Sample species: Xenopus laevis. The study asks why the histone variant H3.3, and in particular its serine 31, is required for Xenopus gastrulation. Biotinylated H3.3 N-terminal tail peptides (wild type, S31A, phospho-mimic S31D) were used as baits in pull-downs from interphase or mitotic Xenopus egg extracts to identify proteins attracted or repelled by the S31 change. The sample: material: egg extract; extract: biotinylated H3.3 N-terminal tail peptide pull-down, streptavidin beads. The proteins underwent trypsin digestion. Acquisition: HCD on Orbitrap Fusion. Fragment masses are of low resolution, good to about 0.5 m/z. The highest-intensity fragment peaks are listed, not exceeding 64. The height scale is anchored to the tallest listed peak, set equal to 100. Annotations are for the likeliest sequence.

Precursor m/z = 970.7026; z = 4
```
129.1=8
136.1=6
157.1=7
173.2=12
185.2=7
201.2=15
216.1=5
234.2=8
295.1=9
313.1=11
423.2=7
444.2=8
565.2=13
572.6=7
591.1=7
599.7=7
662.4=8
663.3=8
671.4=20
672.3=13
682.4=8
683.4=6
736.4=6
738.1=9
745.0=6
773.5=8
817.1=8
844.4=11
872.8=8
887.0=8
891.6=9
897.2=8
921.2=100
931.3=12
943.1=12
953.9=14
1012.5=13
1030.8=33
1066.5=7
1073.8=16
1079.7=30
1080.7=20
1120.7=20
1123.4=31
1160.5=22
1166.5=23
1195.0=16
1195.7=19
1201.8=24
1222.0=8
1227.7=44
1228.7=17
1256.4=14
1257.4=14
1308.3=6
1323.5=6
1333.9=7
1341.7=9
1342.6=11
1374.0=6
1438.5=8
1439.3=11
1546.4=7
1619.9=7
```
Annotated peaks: y2 = 234.2 | y8 = 891.6 | y10^2 = 572.6 | y12 = 1341.7 | y12^2 = 671.4 | y13^2 = 745.0 | y15^2 = 817.1 | y18^2 = 1012.5 | y21^2 = 1201.8 | y22^3 = 844.4 | y24^2 = 1374.0 | y25^2 = 1438.5 | y28^3 = 1079.7 | y29^3 = 1123.4 | y31^3 = 1195.0 | b2 = 201.2 | y1-H2O = 129.1 | y2-H2O = 216.1 | a2 = 173.2 | y27^3 or b27^3 = 1030.8 | y32^3 or y11-NH3 = 1227.7 | immonium Y = 136.1
Peptide call: ISPSQMFTLETDKYSQFDESGFPTHDTEGKELSK
Assignment confidence: confident, 99%
Not ruled out: none
Modifications: none | Calculated mass: 3878.7833 Da | Mass error: -0.5 ppm | Matched intensity: 38% | Measured neutral mass: 3878.781 Da | Order taken from the database: I1-S2, S4-Q5, F7-L9, T11-D12, Y14-Q16, F17-E19, S20-G21, P23-T24, H25-D26, T27-L32, S33-K34